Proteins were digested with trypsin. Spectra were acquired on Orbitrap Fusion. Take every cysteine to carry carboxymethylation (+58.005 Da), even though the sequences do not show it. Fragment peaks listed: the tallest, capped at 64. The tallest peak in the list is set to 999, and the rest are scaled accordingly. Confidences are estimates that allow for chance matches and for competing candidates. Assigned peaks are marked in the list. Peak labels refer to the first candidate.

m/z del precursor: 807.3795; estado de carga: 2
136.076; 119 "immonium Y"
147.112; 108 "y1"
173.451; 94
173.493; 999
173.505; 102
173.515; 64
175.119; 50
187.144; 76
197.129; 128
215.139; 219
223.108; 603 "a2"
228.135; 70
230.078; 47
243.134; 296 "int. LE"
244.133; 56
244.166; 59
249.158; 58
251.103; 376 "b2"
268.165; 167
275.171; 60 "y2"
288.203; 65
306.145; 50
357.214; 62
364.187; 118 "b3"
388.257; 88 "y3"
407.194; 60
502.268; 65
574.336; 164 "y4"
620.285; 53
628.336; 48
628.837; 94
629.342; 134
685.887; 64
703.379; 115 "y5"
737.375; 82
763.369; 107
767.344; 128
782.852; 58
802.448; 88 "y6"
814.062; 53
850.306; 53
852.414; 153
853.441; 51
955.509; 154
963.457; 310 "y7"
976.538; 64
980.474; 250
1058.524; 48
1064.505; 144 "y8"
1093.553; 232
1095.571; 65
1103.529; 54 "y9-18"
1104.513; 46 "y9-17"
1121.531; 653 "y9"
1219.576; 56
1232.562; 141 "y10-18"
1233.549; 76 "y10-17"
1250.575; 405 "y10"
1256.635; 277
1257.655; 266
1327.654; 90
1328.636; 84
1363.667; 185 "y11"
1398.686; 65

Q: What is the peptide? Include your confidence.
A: SYLEGTCVEWLQK
Estimated confidence: 0.99
Lower-ranked matches: n/a
Likely co-fragmented peptide: ITAAYLQDIENAYK, 2+, precursor 806.91. Ions: b2 = 215.139, b4 = 357.214, y7 = 852.414, y8 = 980.474, y9 = 1093.553, y11 = 1327.654, y12 = 1398.686